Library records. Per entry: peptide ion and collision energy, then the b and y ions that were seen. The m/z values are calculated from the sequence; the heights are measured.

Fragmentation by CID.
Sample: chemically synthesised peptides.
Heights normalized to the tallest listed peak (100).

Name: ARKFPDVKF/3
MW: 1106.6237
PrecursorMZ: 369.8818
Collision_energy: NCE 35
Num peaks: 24
166.086 47 y1
178.624 1 b3(2+)
197.128 1 y3(2+)
228.146 27 b2
252.158 64 b4(2+)
294.181 25 y2
300.684 14 b5(2+)
303.168 90 y5(2+)
356.240 34 b3
358.198 100 b6(2+)
376.703 3 y6(2+)
393.250 32 y3
407.732 27 b7(2+)
440.750 10 y7(2+)
471.780 92 b8(2+)
503.309 43 b4
508.277 19 y4
518.801 1 y8(2+)
600.362 2 b5
605.329 32 y5
715.389 36 b6
752.398 1 y6
814.457 16 b7
880.493 1 y7

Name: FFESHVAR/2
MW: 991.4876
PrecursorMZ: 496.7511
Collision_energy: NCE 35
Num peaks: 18
175.119 3 y1
241.645 2 y4(2+)
246.156 10 y2
285.161 2 y5(2+)
295.144 33 b2
345.224 14 y3
349.683 12 y6(2+)
374.177 1 b6(2+)
423.217 34 y7(2+)
424.187 7 b3
482.283 21 y4
511.219 2 b4
569.315 50 y5
648.278 6 b5
698.358 100 y6
747.346 7 b6
818.383 6 b7
845.426 5 y7

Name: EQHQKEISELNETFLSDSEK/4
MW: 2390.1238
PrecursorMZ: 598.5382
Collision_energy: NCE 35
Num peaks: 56
182.097 1 y3(2+)
239.611 1 y4(2+)
258.108 2 b2
262.117 1 b4(2+)
276.155 1 y2
283.127 4 y5(2+)
298.487 1 b7(3+)
327.498 1 b8(3+)
339.669 25 y6(2+)
363.187 5 y3
370.512 1 b9(3+)
390.685 2 b6(2+)
395.167 2 b3
408.207 2 b10(3+)
413.203 42 y7(2+)
446.221 5 b11(3+)
447.227 5 b7(2+)
463.727 15 y8(2+)
478.214 25 y4
489.235 19 b12(3+)
522.918 99 b13(3+)
523.226 99 b4
528.248 5 y9(2+)
555.265 7 b9(2+)
565.246 77 y5
571.941 16 b14(3+)
585.270 25 y10(2+)
609.635 19 b15(3+)
611.807 9 b10(2+)
623.642 2 y16(3+)
641.812 7 y11(2+)
651.321 3 b5
666.328 2 y17(3+)
668.828 15 b11(2+)
678.330 100 y6
706.333 8 y12(2+)
733.350 56 b12(2+)
749.849 2 y13(2+)
754.701 4 y19(3+)
780.363 2 b6
783.873 86 b13(2+)
806.391 2 y14(2+)
825.399 56 y7
857.408 96 b14(2+)
893.448 1 b7
913.950 8 b15(2+)
926.447 10 y8
957.466 1 b16(2+)
980.480 1 b8
1014.979 1 b17(2+)
1055.489 1 y9
1058.495 1 b18(2+)
1109.522 1 b9
1123.016 1 b19(2+)
1169.532 1 y10
1222.606 1 b10

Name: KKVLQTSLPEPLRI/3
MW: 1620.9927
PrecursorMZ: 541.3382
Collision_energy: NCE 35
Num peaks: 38
201.147 1 y3(2+)
235.178 1 b4(2+)
249.674 2 y4(2+)
257.197 1 b2
288.203 1 y2
299.208 1 b5(2+)
314.195 1 y5(2+)
349.732 1 b6(2+)
356.266 2 b3
362.721 63 y6(2+)
393.248 3 b7(2+)
401.287 2 y3
419.263 9 y7(2+)
449.790 49 b8(2+)
462.779 1 y8(2+)
469.350 2 b4
498.316 40 b9(2+)
498.340 40 y4
513.303 1 y9(2+)
562.837 8 b10(2+)
577.332 1 y10(2+)
597.408 3 b5
611.364 1 b11(2+)
627.382 6 y5
633.874 1 y11(2+)
667.906 1 b12(2+)
683.409 1 y12(2+)
698.456 3 b6
724.435 100 y6
747.456 2 y13(2+)
785.488 4 b7
837.519 3 y7
898.572 35 b8
924.551 1 y8
995.625 1 b9
1025.599 1 y9
1124.667 1 b10
1153.658 1 y10

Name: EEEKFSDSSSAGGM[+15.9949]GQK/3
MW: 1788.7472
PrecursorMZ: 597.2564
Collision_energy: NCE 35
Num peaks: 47
240.118 2 y4(2+)
259.092 4 b2
268.628 2 y5(2+)
275.171 3 y2
297.139 14 y6(2+)
332.153 37 b5(2+)
332.193 37 y3
332.658 37 y7(2+)
375.669 2 b6(2+)
376.174 41 y8(2+)
388.135 5 b3
419.690 29 y9(2+)
433.182 10 b7(2+)
463.206 8 y10(2+)
476.698 5 b8(2+)
479.228 13 y4
516.230 6 b4
520.214 20 b9(2+)
520.719 20 y11(2+)
536.250 100 y5
563.730 33 b10(2+)
564.235 41 y12(2+)
593.271 3 y6
599.249 1 b11(2+)
627.760 26 b12(2+)
637.770 6 y13(2+)
656.270 9 b13(2+)
663.298 6 b5
664.308 88 y7
729.788 13 b14(2+)
750.330 4 b6
751.340 38 y8
758.299 14 b15(2+)
766.338 16 y15(2+)
822.328 46 b16(2+)
830.860 6 y16(2+)
838.372 18 y9
865.357 5 b7
925.404 4 y10
952.389 6 b8
1039.422 10 b9
1040.431 4 y11
1126.453 4 b10
1127.463 2 y12
1197.491 2 b11
1254.512 1 b12
1515.590 1 b15

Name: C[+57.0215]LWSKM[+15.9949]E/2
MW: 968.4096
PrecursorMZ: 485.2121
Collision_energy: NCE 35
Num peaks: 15
148.060 3 y1
274.122 30 b2
295.096 8 y2
338.168 1 b5(2+)
348.655 4 y5(2+)
405.197 3 y6(2+)
411.685 14 b6(2+)
423.191 9 y3
460.201 25 b3
510.223 35 y4
547.233 6 b4
675.328 12 b5
696.302 100 y5
809.386 2 y6
822.364 11 b6

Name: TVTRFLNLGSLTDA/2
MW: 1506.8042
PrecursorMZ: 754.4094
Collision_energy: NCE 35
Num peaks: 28
302.171 2 b3
306.130 15 y3
419.214 8 y4
458.272 8 b4
473.279 1 b8(2+)
501.790 2 b9(2+)
506.246 7 y5
545.306 15 b10(2+)
563.267 33 y6
601.848 10 b11(2+)
603.828 2 y11(2+)
605.341 7 b5
652.372 38 b12(2+)
654.351 20 y12(2+)
676.351 36 y7
709.886 59 b13(2+)
718.425 68 b6
790.394 41 y8
832.468 49 b7
903.478 6 y9
945.552 100 b8
1002.573 24 b9
1050.547 7 y10
1089.605 28 b10
1202.689 43 b11
1206.648 2 y11
1303.737 5 b12
1307.695 7 y12

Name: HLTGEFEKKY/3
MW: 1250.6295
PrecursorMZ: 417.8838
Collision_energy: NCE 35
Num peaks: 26
126.079 1 b2(2+)
182.081 40 y1
205.113 1 b4(2+)
219.639 10 y3(2+)
251.150 57 b2
269.635 4 b5(2+)
284.160 4 y4(2+)
310.176 18 y2
343.169 2 b6(2+)
352.198 8 b3
357.695 100 y5(2+)
409.219 71 b4
422.216 2 y6(2+)
438.271 21 y3
501.251 69 y8(2+)
535.785 46 b9(2+)
538.262 80 b5
557.793 48 y9(2+)
567.314 20 y4
685.330 9 b6
714.382 12 y5
814.373 12 b7
843.425 1 y6
900.446 2 y7
942.468 7 b8
1001.494 1 y8

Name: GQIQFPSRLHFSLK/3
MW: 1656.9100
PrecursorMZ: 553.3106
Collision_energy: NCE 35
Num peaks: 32
174.118 1 y3(2+)
186.087 11 b2
260.197 1 y2
299.171 5 b3
316.182 1 y5(2+)
347.229 1 y3
427.230 1 b4
450.774 1 y7(2+)
457.746 1 b8(2+)
494.290 2 y8(2+)
494.297 2 y4
514.288 1 b9(2+)
542.817 14 y9(2+)
574.298 2 b5
582.817 1 b10(2+)
616.351 32 y10(2+)
631.356 1 y5
656.352 1 b11(2+)
671.351 5 b6
680.380 68 y11(2+)
699.867 2 b12(2+)
736.922 100 y12(2+)
744.440 1 y6
756.410 2 b13(2+)
758.383 1 b7
800.952 1 y13(2+)
900.541 1 y7
914.484 1 b8
987.573 1 y8
1027.568 1 b9
1084.626 1 y9
1231.695 1 y10

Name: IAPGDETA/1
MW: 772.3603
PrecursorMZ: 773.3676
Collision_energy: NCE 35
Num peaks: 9
320.145 1 y3
339.203 1 b4
435.172 1 y4
454.230 1 b5
492.194 1 y5
583.272 2 b6
589.246 100 y6
660.284 1 y7
684.320 4 b7

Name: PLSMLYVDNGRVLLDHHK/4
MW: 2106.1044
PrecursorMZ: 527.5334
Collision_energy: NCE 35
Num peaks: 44
179.424 1 y4(3+)
211.119 7 y3(2+)
211.144 7 b2
217.119 2 y5(3+)
268.632 3 y4(2+)
284.172 3 y2
298.176 6 b3
325.174 2 y5(2+)
396.891 10 y10(3+)
421.231 10 y3
429.217 14 b4
431.251 4 y7(2+)
435.234 12 y11(3+)
468.257 32 y12(3+)
509.301 78 y8(2+)
522.611 3 y13(3+)
536.258 7 y4
542.301 25 b5
560.306 21 y14(3+)
594.833 16 y10(2+)
603.986 13 y15(3+)
608.654 10 b16(3+)
623.816 9 b11(2+)
632.996 46 y16(3+)
649.342 12 y5
652.347 100 y11(2+)
654.340 25 b17(3+)
670.691 18 y17(3+)
673.350 27 b12(2+)
701.881 54 y12(2+)
705.364 74 b6
729.892 4 b13(2+)
762.426 4 y6
783.413 22 y13(2+)
786.434 7 b14(2+)
804.432 3 b7
843.948 4 b15(2+)
861.494 1 y7
905.475 2 y15(2+)
919.459 2 b8
981.007 1 b17(2+)
1033.502 1 b9
1090.524 1 b10
1345.693 1 b12

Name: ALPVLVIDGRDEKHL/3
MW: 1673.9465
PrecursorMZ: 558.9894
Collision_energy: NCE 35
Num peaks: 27
185.128 3 b2
199.132 1 y3(2+)
263.653 1 y4(2+)
269.161 1 y2
282.181 1 b3
381.250 1 b4
397.256 1 y3
399.217 1 y6(2+)
427.728 9 y7(2+)
485.241 2 y8(2+)
494.334 2 b5
526.298 1 y4
575.335 1 b11(2+)
591.317 6 y10(2+)
593.402 1 b6
641.325 1 y5
647.859 7 y11(2+)
697.394 1 y12(2+)
706.486 1 b7
745.920 100 y13(2+)
772.433 2 b14(2+)
797.426 1 y6
802.462 1 y14(2+)
821.513 1 b8
854.448 1 y7
1149.663 1 b11
1278.705 1 b12

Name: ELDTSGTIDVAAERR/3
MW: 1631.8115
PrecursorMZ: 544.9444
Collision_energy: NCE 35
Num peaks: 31
166.114 1 y2(2+)
175.119 2 y1
243.134 3 b2
266.154 1 y4(2+)
301.672 1 y5(2+)
331.220 7 y2
351.206 24 y6(2+)
358.161 1 b3
408.720 4 y7(2+)
459.209 1 b4
460.263 1 y3
465.262 10 y8(2+)
515.786 11 y9(2+)
531.300 1 y4
544.296 1 y10(2+)
546.241 1 b5
587.812 100 y11(2+)
602.337 1 y5
603.262 1 b6
638.336 35 y12(2+)
695.850 45 y13(2+)
701.405 1 y6
704.310 1 b7
729.857 1 b14(2+)
752.392 1 y14(2+)
816.432 1 y7
817.394 1 b8
929.516 1 y8
932.421 1 b9
1173.563 1 b12
1302.606 1 b13

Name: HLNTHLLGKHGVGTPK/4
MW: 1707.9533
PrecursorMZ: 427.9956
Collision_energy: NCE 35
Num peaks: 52
126.079 1 b2(2+)
147.113 6 y1
173.110 1 y3(2+)
183.100 7 b3(2+)
201.621 1 y4(2+)
239.466 1 b6(3+)
244.166 16 y2
251.150 16 b2
251.155 16 y5(2+)
275.164 2 y8(3+)
277.161 1 b7(3+)
279.666 10 y6(2+)
294.171 6 y9(3+)
296.168 1 b8(3+)
302.154 83 b5(2+)
345.213 12 y3
348.195 87 y7(2+)
358.696 67 b6(2+)
365.193 7 b3
369.561 21 y11(3+)
384.553 42 b10(3+)
402.235 10 y4
403.560 18 b11(3+)
415.238 39 b7(2+)
415.247 39 y12(3+)
436.583 10 b12(3+)
440.754 24 y9(2+)
443.748 13 b8(2+)
448.930 8 y13(3+)
466.241 12 b4
486.944 19 y14(3+)
489.272 87 b14(3+)
497.296 100 y10(2+)
501.303 11 y5
507.796 42 b9(2+)
521.623 28 b15(3+)
524.639 17 y15(3+)
553.838 52 y11(2+)
558.325 44 y6
576.325 3 b10(2+)
603.300 36 b5
622.367 3 y12(2+)
672.891 3 y13(2+)
682.881 6 b13(2+)
695.383 14 y7
716.384 7 b6
733.405 10 b14(2+)
786.454 1 y15(2+)
829.468 6 b7
880.500 2 y9
886.489 3 b8
1014.584 1 b9